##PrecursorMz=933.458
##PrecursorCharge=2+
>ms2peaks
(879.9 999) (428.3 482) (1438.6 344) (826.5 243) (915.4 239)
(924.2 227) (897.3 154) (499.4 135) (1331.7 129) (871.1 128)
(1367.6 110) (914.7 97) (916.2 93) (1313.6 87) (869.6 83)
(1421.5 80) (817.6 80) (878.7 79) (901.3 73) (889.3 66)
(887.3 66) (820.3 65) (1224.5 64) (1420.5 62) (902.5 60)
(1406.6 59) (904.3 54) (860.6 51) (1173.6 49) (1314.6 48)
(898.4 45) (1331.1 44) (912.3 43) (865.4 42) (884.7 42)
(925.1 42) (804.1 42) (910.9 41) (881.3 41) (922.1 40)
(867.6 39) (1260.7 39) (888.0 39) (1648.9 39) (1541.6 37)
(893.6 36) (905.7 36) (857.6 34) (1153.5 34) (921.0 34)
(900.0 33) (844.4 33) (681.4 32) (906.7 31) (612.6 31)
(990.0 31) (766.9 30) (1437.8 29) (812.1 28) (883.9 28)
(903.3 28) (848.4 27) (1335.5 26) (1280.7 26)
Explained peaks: no ion series assigned
Suggested sequence: unidentified
Observed mass: 1864.901 Da

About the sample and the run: The sample analysed here came from Homo sapiens. Conditions of this sample: strain: BT474; material: isolated integrin-associated adhesion complexes. Instrument for these spectra: LTQ FT. MS2 resolution: low (0.5 m/z tolerance).